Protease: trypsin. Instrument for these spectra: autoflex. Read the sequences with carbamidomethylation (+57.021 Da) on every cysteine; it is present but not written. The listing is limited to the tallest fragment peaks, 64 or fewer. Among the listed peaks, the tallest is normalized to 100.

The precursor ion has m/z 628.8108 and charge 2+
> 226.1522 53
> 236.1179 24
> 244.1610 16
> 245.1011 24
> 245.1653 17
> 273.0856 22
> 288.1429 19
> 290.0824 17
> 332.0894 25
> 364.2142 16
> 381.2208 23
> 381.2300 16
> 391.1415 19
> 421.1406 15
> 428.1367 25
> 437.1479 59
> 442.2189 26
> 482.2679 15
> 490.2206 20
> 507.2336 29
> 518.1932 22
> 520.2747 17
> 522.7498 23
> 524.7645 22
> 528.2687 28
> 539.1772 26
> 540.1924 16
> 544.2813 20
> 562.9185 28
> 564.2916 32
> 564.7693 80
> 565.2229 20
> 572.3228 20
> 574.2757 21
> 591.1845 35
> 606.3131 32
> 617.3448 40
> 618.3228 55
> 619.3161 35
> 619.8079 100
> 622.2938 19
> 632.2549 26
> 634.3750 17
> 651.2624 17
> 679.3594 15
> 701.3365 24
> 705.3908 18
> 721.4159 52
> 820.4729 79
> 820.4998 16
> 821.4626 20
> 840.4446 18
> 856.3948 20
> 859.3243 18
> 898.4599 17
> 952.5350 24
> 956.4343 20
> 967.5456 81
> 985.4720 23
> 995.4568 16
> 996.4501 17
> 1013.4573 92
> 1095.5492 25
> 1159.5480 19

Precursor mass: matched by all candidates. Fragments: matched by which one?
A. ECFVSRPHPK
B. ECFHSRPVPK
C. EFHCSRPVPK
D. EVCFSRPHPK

A fits best. Match counts for b and y ions: 11 for A, 8 for B, 4 for C and 7 for D.

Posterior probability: 0.99
Fragment assignments: y2 +PK = 244.1610; y3 +H = 381.2208; y5 +RP = 634.3750; y6 +S = 721.4159; y7 +V = 820.4729; y8 +F = 967.5456; y9^2 +C = 564.2916; b2 +EC = 290.0824; b3 +F = 437.1479; b8 = 1013.4573; b8^2 = 507.2336; y2-H2O = 226.1522; y5-NH3 = 617.3448; b8-H2O = 995.4568; b8-NH3 = 996.4501; prec-H2O^2 = 619.8079